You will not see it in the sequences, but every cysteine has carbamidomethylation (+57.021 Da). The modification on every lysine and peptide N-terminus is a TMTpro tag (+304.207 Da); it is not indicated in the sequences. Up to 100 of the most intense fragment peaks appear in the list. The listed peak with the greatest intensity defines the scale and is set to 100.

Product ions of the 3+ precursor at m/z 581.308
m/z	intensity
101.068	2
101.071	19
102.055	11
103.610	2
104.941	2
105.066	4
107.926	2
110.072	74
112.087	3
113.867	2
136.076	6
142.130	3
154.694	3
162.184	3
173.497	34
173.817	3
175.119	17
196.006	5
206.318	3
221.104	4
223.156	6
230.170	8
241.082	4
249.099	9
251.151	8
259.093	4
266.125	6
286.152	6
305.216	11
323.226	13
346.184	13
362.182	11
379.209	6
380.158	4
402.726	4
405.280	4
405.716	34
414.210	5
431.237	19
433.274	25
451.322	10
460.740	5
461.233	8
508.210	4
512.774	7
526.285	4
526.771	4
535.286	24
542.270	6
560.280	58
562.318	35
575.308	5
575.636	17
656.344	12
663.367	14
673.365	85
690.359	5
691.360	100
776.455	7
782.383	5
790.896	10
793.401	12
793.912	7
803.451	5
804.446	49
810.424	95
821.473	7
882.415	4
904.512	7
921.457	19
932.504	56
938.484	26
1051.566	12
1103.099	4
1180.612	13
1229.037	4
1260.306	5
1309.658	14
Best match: QEELQHLEQQR, very strong
Modified residues: only the fixed ones
Elemental formula: C67[13C]7H121N21[15N]2O25
Matched intensity: 81%
Backbone bonds with an ion: 9 of 10
Protein match: Plectin (Plec, Q9QXS1)
Species: Mus musculus
Precursor neutral mass: 1740.902 Da
Peak assignments:
175.12  y(1)
431.24  y(3)
560.28  y(4)
673.37  y(5)
810.42  y(6)
405.72  y(6)^2+
938.48  y(7)
1051.57  y(8)
526.29  y(8)^2+
1180.61  y(9)
1309.66  y(10)
433.27  b(1)
562.32  b(2)
691.36  b(3)
804.45  b(4)
932.50  b(5)
535.29  b(6)^2+
656.34  b(8)^2+
286.15  y(2)-NH3
414.21  y(3)-NH3
542.27  y(4)-H2O
793.40  y(6)-NH3
921.46  y(7)-NH3
460.74  y(7)-H2O^2+
461.23  y(7)-NH3^2+
526.77  b(6)-NH3^2+
405.28  a(1)
663.37  a(3)
776.46  a(4)
904.51  a(5)
575.31  p-H2O^3+
575.64  p-NH3^3+
223.16  int(HL-CO)
241.08  int(EE-H2O)
251.15  int(HL)
259.09  int(EE)
266.13  int(QH)
379.21  int(LQH)
101.07  imm(Q)
102.06  imm(E)
110.07  imm(H)
112.09  imm(R-NH3)
305.22  intact tag

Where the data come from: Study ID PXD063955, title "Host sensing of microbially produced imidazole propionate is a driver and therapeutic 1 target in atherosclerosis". Material from Mus musculus was analysed. The peptides result from digestion with trypsin. The measurements used Orbitrap Fusion as the mass spectrometer and HCD for fragmentation.